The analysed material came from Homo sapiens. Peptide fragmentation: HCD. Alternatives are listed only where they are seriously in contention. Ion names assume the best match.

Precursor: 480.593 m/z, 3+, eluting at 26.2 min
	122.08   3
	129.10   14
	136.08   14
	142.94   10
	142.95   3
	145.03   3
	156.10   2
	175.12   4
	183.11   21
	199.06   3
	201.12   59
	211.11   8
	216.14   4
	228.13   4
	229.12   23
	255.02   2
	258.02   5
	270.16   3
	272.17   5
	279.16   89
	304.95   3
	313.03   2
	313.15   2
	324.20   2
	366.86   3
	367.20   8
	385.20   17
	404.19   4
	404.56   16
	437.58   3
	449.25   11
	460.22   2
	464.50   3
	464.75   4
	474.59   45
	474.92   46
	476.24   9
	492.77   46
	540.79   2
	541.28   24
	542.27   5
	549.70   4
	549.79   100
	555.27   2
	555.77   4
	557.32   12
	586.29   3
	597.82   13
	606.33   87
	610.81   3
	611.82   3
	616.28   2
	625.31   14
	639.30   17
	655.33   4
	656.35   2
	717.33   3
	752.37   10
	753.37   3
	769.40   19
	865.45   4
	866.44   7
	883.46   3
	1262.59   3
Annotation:
ion	m/z
y1 +R	175.12
y2 +P	272.17
y4 +ER	557.32
y4++	279.16
y6 +PD	769.40
y6++	385.20
y7++ +K	449.25
y8++ +S	492.77
y9++ +N	549.79
y9+++	366.86
y10++ +I	606.33
y10+++	404.56
y11+++ +V	437.58
b2 +EV	229.12
b8	883.46
y4-H2O++	270.16
y6-NH3	752.37
y9-H2O++	540.79
y9-NH3++	541.28
y10-NH3++	597.82
b2-H2O	211.11
b3-H2O	324.20
b8-H2O	865.45
a2	201.12
prec-H2O+++	474.59
int SK	216.14
int IN	228.13
prec-H2O+++ 13C	474.92
Call: EVINSKPDERPR
Confidence: firm
Mods: none
Monoisotopic mass: 1438.7528 Da
Protein match: Reticulophagy regulator 1 (RETREG1, Q9H6L5)
Order not fixed by the main ion series: P7-D8, E9-R10